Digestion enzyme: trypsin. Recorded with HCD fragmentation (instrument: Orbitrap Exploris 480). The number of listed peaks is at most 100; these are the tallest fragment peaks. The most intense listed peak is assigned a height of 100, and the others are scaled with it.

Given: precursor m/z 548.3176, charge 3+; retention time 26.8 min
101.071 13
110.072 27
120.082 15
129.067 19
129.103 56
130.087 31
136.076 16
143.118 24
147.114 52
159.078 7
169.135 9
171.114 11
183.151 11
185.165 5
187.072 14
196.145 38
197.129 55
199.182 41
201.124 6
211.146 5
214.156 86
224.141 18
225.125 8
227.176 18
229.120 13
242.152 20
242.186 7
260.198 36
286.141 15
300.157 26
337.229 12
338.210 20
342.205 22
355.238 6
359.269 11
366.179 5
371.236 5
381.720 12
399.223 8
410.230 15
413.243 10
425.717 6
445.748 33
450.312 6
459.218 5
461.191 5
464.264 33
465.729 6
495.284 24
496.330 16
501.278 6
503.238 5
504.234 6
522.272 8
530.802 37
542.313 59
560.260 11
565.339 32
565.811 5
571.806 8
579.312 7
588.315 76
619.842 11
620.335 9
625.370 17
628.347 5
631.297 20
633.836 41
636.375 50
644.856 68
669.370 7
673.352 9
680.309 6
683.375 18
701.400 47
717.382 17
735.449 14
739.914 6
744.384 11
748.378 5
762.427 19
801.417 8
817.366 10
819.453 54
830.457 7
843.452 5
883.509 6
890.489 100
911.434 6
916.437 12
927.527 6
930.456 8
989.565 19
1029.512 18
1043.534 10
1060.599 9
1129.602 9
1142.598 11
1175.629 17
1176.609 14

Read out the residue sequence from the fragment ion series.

The precursor sits at m/z 548.3176 with charge 3+, so the neutral mass is 1641.931 Da.

We read the y series from the C-terminus, starting from water plus a proton (19.018):
y1 147.114: +128.096 = K
y2 260.198: +113.084 = L/I
y3 359.269: +99.071 = V
y4 496.330: +137.061 = H
y5 625.370: +129.040 = E
y6 762.427: +137.057 = H
y7 819.453: +57.026 = G
y8 890.489: +71.036 = A
y9 989.565: +99.076 = V
y10 1060.599: +71.034 = A
y11 1175.629: +115.030 = D
How far from the last y ion to MH+? 467.31 = residues not identified by this step

The b-ion series, read from the N-terminus, with a start of 1.007 (one proton):
b2 242.152: +241.145 = a gap that fits L/I + Q (order open)
b3 355.238: +113.086 = L/I

Given the precursor mass, the b ion at 355.238 and the y ion at 1175.629 break bonds that are 113.08 apart: L/I

Combined: <gap 241.145>LLDAVAGHEHVLK. These steps give only the mass of each gap. I and L are not distinguished.

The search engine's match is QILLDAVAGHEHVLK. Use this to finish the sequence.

The gap of 241.145 is QI, calculated 241.143.
Its calculated mass is 1641.920 Da, and the precursor gives 1641.931.

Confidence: high, 99%
Fragment ions: 147.114 y1, 260.198 y2, 359.269 y3, 496.330 y4, 625.370 y5, 762.427 y6, 381.720 y6^2+, 819.453 y7, 410.230 y7^2+, 890.489 y8, 445.748 y8^2+, 989.565 y9, 495.284 y9^2+, 1060.599 y10, 530.802 y10^2+, 1175.629 y11, 588.315 y11^2+, 644.856 y12^2+, 701.400 y13^2+, 242.152 b2, 355.238 b3, 129.103 y1-H2O, 130.087 y1-NH3, 242.186 y2-H2O, 579.312 y11-H2O^2+, 224.141 b2-H2O, 225.125 b2-NH3, 337.229 b3-H2O, 338.210 b3-NH3, 450.312 b4-H2O, 565.339 b5-H2O, 636.375 b6-H2O, 735.449 b7-H2O, 501.278 b10-NH3^2+, 1129.602 b11-H2O, 633.836 b12-H2O^2+, 683.375 b13-H2O^2+, 739.914 b14-H2O^2+, 101.071 a1, 214.156 a2, 542.313 p-H2O^3+, 129.067 internal-AG, 143.118 internal-AV-CO, 159.078 internal-DA-CO, 171.114 internal-AV, 187.072 internal-DA, 199.182 internal-IL-CO, 201.124 internal-LD-CO, 227.176 internal-IL, 229.120 internal-LD, 286.141 internal-DAV, 300.157 internal-LDA, 342.205 internal-LLD, 366.179 internal-EHV, 413.243 internal-LLDA, 461.191 internal-GHEH, 503.238 internal-HEHV, 110.072 immonium H